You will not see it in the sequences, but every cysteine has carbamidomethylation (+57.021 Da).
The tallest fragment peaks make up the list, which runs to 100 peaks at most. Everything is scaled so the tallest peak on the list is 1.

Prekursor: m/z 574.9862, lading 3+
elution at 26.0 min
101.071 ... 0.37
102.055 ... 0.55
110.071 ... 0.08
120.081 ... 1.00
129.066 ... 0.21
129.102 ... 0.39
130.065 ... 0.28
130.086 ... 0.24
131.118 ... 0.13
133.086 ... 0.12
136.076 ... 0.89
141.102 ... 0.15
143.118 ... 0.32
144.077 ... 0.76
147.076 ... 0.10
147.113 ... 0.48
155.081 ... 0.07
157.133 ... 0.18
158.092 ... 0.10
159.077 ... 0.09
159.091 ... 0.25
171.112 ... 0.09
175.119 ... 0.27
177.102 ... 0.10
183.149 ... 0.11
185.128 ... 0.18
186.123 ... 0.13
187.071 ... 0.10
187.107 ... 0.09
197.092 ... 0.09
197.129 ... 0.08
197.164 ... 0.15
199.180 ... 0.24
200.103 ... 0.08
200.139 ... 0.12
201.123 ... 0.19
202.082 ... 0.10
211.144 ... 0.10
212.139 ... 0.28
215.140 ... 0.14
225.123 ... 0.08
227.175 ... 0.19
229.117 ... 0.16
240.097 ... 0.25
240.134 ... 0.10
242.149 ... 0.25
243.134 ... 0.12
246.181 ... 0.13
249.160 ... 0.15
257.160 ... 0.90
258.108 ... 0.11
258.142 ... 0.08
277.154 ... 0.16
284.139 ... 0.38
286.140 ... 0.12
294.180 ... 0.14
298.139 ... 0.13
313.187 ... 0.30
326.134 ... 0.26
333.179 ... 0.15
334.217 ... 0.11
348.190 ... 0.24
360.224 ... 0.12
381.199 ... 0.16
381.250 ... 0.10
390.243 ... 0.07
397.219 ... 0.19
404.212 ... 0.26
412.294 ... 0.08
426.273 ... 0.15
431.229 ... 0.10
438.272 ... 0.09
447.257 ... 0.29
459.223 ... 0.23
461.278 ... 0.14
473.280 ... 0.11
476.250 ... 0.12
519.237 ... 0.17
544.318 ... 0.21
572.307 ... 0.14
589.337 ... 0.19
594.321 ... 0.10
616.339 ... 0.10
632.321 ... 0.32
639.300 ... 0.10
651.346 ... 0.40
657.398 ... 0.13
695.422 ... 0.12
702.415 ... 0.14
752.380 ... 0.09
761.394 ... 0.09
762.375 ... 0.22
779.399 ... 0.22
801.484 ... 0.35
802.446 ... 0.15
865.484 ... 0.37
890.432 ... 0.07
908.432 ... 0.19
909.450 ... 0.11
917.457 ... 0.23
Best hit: LQALYLLEQGFSNVK
Probability: 99%
Formula: C80H127N19O23 | Theoretical neutral mass: 1721.9352 Da | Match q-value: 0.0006 | Order not shown by the fragments: L1-Q2
Peak annotations: 101.07 imm. Q, 102.06 imm. E, 120.08 imm. F, 129.10 y1-H2O, 130.09 y1-NH3, 136.08 imm. Y, 147.11 y1, 225.12 b2-NH3, 242.15 b2, 246.18 y2, 313.19 b3, 348.19 int(ALY), 360.22 y3, 381.20 y7-H2O++, 426.27 b4, 447.26 y4, 461.28 int(ALYL), 476.25 int(QALY), 572.31 b5-NH3, 589.34 b5, 594.32 y5, 651.35 y6, 702.42 b6, 761.39 y7-H2O, 762.38 y7-NH3, 779.40 y7, 890.43 y8-H2O, 908.43 y8

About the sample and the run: Enzyme: trypsin. The instrument in this experiment was Q Exactive HF; ions were fragmented by HCD.